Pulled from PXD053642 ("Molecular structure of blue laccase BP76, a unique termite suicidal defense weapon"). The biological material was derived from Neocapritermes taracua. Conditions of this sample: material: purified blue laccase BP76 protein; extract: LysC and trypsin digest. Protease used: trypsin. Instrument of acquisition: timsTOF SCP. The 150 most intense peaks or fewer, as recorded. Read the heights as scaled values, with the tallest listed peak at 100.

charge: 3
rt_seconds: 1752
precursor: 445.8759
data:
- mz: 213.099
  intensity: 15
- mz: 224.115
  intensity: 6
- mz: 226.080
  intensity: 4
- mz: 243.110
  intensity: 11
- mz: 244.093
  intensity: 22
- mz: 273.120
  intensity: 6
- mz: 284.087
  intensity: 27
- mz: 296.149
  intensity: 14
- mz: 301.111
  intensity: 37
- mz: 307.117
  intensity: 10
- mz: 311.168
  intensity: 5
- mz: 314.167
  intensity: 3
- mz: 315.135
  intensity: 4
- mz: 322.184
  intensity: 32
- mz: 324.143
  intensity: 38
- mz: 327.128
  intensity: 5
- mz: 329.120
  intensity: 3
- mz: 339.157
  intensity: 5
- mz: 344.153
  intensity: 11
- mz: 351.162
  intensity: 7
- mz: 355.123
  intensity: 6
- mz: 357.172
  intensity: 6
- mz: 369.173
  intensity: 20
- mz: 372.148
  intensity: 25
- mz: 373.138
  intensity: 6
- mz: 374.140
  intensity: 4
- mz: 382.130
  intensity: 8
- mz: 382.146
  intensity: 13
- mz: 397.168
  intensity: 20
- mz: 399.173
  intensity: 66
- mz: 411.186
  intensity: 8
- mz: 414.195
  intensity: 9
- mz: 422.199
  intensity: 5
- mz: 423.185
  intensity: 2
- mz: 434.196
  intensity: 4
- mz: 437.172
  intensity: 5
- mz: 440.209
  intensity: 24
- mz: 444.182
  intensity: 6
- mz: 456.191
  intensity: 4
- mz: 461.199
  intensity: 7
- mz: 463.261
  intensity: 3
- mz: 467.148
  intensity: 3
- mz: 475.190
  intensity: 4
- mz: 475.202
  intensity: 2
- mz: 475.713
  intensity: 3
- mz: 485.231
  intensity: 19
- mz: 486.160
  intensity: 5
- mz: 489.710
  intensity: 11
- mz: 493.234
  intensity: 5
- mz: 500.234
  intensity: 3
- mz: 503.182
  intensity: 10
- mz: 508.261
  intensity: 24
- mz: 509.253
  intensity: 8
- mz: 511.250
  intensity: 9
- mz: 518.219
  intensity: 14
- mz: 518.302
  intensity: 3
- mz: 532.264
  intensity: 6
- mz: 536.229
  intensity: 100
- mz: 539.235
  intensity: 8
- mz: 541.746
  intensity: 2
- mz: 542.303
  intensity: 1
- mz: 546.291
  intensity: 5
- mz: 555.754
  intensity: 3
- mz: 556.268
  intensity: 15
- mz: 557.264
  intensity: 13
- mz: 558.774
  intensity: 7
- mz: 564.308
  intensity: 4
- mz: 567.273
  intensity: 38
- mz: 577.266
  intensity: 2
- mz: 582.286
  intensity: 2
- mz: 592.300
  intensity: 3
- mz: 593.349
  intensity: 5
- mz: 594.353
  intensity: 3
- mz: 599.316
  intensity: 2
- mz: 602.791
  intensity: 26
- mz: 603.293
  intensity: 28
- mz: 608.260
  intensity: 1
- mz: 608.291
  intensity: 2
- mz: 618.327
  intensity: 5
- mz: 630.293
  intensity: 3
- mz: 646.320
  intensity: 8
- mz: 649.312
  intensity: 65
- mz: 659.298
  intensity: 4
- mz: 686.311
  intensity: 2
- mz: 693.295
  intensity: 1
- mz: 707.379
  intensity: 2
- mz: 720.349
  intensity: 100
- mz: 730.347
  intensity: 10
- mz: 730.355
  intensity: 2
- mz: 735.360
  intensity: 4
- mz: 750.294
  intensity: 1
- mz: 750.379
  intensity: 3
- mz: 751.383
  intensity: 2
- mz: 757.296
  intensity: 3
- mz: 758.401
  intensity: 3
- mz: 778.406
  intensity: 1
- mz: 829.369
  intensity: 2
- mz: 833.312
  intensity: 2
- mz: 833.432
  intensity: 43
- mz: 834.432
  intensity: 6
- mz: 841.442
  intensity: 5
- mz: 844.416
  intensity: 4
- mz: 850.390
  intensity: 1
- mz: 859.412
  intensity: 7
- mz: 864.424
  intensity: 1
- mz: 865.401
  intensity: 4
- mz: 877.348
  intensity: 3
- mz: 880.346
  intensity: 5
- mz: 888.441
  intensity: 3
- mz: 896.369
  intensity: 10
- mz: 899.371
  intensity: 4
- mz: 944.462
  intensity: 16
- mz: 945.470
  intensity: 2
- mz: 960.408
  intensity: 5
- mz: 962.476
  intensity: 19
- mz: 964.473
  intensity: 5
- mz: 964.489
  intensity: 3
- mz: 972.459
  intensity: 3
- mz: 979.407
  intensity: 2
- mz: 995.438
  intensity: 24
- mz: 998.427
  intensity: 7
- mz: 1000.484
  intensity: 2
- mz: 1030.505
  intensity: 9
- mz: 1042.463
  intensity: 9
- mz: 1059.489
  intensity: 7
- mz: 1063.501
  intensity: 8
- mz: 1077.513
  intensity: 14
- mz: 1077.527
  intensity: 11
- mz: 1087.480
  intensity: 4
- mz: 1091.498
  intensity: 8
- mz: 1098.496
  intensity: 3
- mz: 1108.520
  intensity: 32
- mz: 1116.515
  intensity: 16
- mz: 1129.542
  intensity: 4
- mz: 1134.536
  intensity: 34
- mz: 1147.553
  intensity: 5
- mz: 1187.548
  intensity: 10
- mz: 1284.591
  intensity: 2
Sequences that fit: {"MAGNELAIHWHG": "99%"}
Modified residues: none
Elemental formula: C59H86N18O16S
Monoisotopic mass: 1334.6190 Da
Precursor mass error: -9.8 ppm
Matched intensity: 49%
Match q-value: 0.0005
From protein: Laccase BP76 (A0A0S3AND7)
Position in protein: 130-141
Measured neutral mass: 1334.606 Da
Cleavage: one end was not made by the enzyme
Fragment ions:
* 213.10 = y2
* 301.11 = int(GNE)
* 314.17 = int(ELA)
* 322.18 = int(AIH)
* 357.17 = int(NEL)
* 372.15 = int(AGNE)
* 399.17 = y3
* 414.20 = int(GNEL)
* 461.20 = int(HWH)
* 475.19 = a5
* 486.16 = b5-17
* 503.18 = b5
* 508.26 = int(AIHW)
* 518.22 = y4-18
* 536.23 = y4
* 567.27 = y10^2
* 602.79 = y11^2
* 603.29 = y11^2 M+1
* 649.31 = y5
* 720.35 = y6
* 833.43 = y7
* 834.43 = y7 M+1
* 944.46 = y8-18
* 945.47 = y8-18 M+1
* 962.48 = y8
* 1059.49 = y9-17
* 1116.52 = y10-17
* 1187.55 = y11-17